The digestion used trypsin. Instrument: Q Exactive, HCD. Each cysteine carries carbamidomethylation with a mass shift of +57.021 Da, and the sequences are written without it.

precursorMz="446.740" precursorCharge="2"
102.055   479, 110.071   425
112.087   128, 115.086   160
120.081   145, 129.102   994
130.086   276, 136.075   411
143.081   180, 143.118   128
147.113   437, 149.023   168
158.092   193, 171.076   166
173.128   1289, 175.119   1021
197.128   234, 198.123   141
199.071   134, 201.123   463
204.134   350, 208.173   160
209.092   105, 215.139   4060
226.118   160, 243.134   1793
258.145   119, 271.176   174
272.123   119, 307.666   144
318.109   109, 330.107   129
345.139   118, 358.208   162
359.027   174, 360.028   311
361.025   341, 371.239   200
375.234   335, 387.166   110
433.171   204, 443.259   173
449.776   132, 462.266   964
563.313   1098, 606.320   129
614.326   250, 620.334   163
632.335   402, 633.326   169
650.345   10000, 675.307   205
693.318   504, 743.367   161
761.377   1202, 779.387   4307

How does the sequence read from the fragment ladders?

Given a precursor m/z of 446.740 and a charge of 2+, the neutral mass equals 891.465 Da.

The y ions, taken from the C-terminus, build up from water plus a proton (19.018):
y1 175.119: +156.101 = R
y3 375.234: +200.115 = maybe L/I + S, or T + V; order not shown
y4 462.266: +87.032 = S
y5 563.313: +101.047 = T
y6 650.345: +87.032 = S
y7 779.387: +129.042 = E
Interval from the last y ion to the full peptide (MH+): 113.09 = L/I

From these steps alone: LESTS(200.115 Da)R. L stands for leucine or isoleucine, which have the same mass.

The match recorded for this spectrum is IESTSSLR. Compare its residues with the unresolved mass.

200.115: SL, 200.116 by calculation
Peptide mass: 891.466 Da (calculated).

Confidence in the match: 99%
Fragment annotation:
175.119  y1
375.234  y3
462.266  y4
563.313  y5
650.345  y6
779.387  y7
243.134  b2
158.092  y1-NH3
271.176  y2-NH3
358.208  y3-NH3
632.335  y6-H2O
761.377  y7-H2O
215.139  a2
173.128  internal-SL-CO
201.123  internal-SL
102.055  Imm-E
112.087  Imm-R-NH3